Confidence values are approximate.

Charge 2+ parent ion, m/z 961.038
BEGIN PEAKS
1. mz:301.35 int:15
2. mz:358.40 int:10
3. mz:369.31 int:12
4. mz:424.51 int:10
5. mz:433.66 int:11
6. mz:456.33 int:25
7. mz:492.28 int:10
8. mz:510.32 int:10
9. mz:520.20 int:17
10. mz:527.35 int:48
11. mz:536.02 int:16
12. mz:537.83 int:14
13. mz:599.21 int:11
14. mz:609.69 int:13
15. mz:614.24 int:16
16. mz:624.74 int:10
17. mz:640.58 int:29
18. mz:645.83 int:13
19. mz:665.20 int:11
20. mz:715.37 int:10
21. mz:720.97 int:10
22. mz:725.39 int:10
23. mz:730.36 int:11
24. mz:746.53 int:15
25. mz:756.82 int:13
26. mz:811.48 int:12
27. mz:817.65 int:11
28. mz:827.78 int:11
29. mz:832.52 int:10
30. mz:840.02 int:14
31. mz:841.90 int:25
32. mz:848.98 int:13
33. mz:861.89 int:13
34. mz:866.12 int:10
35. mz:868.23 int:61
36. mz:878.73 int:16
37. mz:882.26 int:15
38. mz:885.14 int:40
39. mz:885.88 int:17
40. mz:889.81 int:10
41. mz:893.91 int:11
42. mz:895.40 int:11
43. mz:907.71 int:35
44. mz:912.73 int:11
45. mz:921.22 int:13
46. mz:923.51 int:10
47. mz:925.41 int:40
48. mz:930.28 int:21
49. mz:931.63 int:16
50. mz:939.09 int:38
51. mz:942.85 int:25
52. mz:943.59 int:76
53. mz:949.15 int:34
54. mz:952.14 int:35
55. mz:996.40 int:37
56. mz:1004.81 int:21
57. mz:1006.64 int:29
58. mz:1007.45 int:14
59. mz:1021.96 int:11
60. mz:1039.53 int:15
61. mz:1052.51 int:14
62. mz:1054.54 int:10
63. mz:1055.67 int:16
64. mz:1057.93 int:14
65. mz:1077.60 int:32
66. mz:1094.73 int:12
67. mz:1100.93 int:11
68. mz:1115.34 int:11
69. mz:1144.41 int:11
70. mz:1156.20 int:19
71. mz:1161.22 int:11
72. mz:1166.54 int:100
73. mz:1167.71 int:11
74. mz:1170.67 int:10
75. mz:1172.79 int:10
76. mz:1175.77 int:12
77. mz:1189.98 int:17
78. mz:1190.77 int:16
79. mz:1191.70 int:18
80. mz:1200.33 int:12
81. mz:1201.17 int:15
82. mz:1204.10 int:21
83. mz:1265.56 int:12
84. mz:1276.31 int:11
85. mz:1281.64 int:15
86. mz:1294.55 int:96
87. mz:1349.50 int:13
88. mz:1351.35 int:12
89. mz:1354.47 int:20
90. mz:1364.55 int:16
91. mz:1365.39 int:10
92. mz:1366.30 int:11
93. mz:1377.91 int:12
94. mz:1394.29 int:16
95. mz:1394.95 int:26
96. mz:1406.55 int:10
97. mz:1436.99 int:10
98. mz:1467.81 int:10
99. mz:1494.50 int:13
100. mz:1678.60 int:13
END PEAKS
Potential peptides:
1) LELASLQGLNEILASSTR(+6) [99%]
Modifications: a heavy SILAC label on R18 | Monoisotopic mass: 1920.0623 Da | Intensity explained: 26% | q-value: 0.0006 | Observed mass: 1920.061 Da
Peak annotations: 369.31 is y3, 456.33 is y4, 510.32 is y5-NH3, 527.35 is y5, 840.02 is y16++, 925.41 is b9, 952.14 is prec-H2O++, 996.40 is y9, 1039.53 is b10, 1166.54 is y11, 1167.71 is y11 13C, 1281.64 is b12, 1294.55 is y12, 1394.95 is b13

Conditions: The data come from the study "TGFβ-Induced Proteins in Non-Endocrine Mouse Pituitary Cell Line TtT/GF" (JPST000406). This sample is of Mus musculus origin. Recorded for this sample: strain: TtT/GF; material: cultured cells; silac mix: vehicle (light) and SB431542 TGFβ receptor I inhibitor (heavy); fraction: fraction 3. Digestion protease: trypsin. The instrument was LTQ Orbitrap. Fragments were measured at unit resolution, so match them within 0.5 m/z.